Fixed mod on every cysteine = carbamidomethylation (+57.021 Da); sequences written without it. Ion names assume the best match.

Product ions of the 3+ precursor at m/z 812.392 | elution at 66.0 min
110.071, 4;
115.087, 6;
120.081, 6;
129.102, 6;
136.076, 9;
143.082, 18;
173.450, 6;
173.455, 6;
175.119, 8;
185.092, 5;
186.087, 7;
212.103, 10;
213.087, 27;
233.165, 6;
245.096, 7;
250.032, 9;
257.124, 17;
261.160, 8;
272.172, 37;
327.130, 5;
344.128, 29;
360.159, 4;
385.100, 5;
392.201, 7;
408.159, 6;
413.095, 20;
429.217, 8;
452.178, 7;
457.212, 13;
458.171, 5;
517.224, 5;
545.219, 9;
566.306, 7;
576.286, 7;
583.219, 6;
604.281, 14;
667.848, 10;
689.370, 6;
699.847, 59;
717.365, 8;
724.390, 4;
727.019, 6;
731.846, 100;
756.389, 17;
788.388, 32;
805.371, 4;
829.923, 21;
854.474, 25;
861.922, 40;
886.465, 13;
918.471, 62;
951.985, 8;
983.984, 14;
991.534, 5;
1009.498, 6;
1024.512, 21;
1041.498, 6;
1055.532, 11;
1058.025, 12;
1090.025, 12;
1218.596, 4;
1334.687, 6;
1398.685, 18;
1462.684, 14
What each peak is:
  110.07 imm(H)
  115.09 a2
  120.08 imm(F)
  136.08 imm(Y)
  143.08 b2
  175.12 y1
  185.09 internal PD-CO
  186.09 internal AN
  212.10 internal NP
  213.09 internal PD
  233.17 internal LF-CO
  245.10 internal PM(+15.99)
  257.12 b3
  261.16 internal LF
  327.13 internal NPD
  344.13 internal PDM
  360.16 internal DML
  392.20 internal MLF
  408.16 internal PM(+15.99)Y
  452.18 b5-NH3
  457.21 internal PDML
  458.17 internal NPDM
  545.22 internal PM(+15.99)YH
  576.29 y5-NH3
  583.22 b6-NH3
  604.28 internal PDMLF
  699.85 y12-CH4SO^2+
  717.37 internal PDMLFL
  727.02 y18^3+
  731.85 y12^2+
  756.39 y13-CH4SO^2+
  788.39 y13^2+
  829.92 y14-CH4SO^2+
  854.47 y8-CH4SO
  861.92 y14^2+
  918.47 y8
  951.99 y16-CH4SO^2+
  983.98 y16^2+
  991.53 y9-CH4SO
  1009.50 y17-CH4SO^2+
  1041.50 y17^2+
  1055.53 y9
  1058.03 y18-CH4SO^2+
  1090.03 y18^2+
  1218.60 y10
  1398.69 y12-CH4SO
  1462.68 y12
Candidate: AANPDMLFLPM(+15.99)YHPEVSM(+15.99)IAR
Certainty: 99%
Modifications: oxidation on M11 and oxidation on M18; Theoretical neutral mass: 2434.1483 Da; Share of listed intensity explained: 81%; Bonds covered: 11 of 20; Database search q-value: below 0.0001; Protein match: Amino acid ABC transporter, amino acid-binding protein LivJ/LivK-like (SMUL_0639, A0AA86AKH8); Protein positions: 210-230; Measured neutral mass: 2434.154 Da

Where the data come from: The study's record names Sulfurospirillum multivorans and Sulfurospirillum cavolei NBRC 109482. Conditions of this sample: material: cells; extract: crude extract, short SDS gel cleanup. Digestion was done with trypsin. MS instrument: Orbitrap Fusion | fragmentation: HCD.